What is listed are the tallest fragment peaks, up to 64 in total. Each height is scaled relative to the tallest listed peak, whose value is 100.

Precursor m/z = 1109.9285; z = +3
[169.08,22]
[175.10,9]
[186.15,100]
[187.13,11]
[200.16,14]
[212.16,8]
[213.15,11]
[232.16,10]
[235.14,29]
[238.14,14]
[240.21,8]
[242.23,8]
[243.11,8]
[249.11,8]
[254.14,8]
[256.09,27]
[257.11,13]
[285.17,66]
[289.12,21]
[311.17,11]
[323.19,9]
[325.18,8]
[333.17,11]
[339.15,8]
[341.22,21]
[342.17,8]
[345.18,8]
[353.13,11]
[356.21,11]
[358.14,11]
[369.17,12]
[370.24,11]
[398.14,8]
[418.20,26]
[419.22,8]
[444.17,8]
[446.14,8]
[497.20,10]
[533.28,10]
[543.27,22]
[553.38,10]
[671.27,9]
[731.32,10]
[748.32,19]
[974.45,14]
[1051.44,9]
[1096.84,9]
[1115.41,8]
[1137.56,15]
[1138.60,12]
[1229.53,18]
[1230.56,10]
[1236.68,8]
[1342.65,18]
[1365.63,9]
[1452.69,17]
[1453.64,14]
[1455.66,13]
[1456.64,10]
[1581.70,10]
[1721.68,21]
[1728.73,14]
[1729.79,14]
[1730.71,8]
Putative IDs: unknown
Measured neutral mass: 3326.764 Da

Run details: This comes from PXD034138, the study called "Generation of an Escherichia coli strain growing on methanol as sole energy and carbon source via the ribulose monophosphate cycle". organism=Escherichia coli. Sample conditions: material: cells. Proteolytic enzyme: trypsin. The spectra were recorded on Orbitrap Fusion Lumos. The fragment scans are low resolution (about ±0.5 m/z).